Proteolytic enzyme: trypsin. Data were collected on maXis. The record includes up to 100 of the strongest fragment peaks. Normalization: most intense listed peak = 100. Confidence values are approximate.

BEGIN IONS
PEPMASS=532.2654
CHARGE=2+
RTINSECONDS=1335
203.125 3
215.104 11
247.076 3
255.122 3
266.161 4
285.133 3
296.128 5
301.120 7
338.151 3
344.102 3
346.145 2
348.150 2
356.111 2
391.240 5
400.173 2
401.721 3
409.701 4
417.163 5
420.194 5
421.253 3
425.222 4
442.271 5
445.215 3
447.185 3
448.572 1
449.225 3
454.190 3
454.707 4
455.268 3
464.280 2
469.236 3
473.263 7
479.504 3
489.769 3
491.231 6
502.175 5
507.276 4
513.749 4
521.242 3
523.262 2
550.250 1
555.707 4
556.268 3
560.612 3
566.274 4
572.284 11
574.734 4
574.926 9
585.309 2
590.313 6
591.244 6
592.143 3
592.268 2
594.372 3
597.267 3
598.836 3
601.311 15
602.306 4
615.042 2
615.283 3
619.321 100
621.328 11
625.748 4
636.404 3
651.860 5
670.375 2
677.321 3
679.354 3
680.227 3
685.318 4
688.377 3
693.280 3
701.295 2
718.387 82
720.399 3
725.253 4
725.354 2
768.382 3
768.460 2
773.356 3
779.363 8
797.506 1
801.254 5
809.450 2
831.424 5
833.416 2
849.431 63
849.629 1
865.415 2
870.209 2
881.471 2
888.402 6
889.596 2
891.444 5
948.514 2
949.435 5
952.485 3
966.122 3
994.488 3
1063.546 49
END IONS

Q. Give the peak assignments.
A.
| m/z | ion |
|---|---|
| 215.104 | b2+ |
| 266.161 | y2-H2O+ |
| 346.145 | b3+ |
| 425.222 | y7++ |
| 445.215 | b4+ |
| 523.262 | precursor-H2O++ |
| 601.311 | y5-H2O+ |
| 602.306 | y5-NH3+ |
| 615.283 | b6-H2O+ |
| 619.321 | y5+ |
| 718.387 | y6+ |
| 831.424 | y7-H2O+ |
| 849.431 | y7+ |
| 948.514 | y8+ |

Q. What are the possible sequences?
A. DVMVSTFHK
Match probability: 95%

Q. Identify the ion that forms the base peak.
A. m/z 619.321 is y5+: the last 5 residues (STFHK), charge 1+.

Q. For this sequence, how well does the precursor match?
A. Calc. m/z 532.2657, error -0.5 ppm.